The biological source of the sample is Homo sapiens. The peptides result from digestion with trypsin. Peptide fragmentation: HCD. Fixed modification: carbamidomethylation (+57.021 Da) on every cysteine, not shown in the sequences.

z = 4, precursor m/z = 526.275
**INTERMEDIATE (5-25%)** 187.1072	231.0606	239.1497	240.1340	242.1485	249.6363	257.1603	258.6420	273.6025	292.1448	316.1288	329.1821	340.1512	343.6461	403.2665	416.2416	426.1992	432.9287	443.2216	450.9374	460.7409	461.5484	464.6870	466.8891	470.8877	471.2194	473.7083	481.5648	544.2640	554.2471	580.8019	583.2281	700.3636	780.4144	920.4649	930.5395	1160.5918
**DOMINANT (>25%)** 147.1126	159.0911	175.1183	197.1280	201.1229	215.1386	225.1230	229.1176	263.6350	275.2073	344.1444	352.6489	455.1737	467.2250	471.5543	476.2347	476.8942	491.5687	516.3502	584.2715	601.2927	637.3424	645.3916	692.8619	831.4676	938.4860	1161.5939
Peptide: KAENTGVELDDVWELQKK (high)
Modified residues: none | Elemental formula: C92H148N24O32 | Theoretical neutral mass: 2101.0691 Da | Intensity explained: 50% | Bond coverage: 13 of 17 | Organism: Homo sapiens | Precursor neutral mass: 2101.071 Da
Annotation:
y(6): 831.4676
b(6): 601.2927
y(5): 645.3916
y(1): 147.1126
b(5)-H2O 2+: 263.6350
immonium W: 159.0911
y(4): 516.3502
y(2): 275.2073
internal VE-CO: 201.1229
internal LDD: 344.1444
b(6)-NH3: 584.2715
internal VE: 229.1176
y(10) 2+: 637.3424
y(11)-H2O 2+: 692.8619
y(9) isotope: 1161.5939
internal LQ: 242.1485
b(4)-NH3: 426.1992
internal WE: 316.1288
b(3): 329.1821
b(6)-H2O 2+: 292.1448
y(9) 2+: 580.8019
b(7): 700.3636
y(7): 930.5395
y(9): 1160.5918
y(6) 2+: 416.2416
b(4): 443.2216
internal QK: 257.1603
y(3): 403.2665
internal DD: 231.0606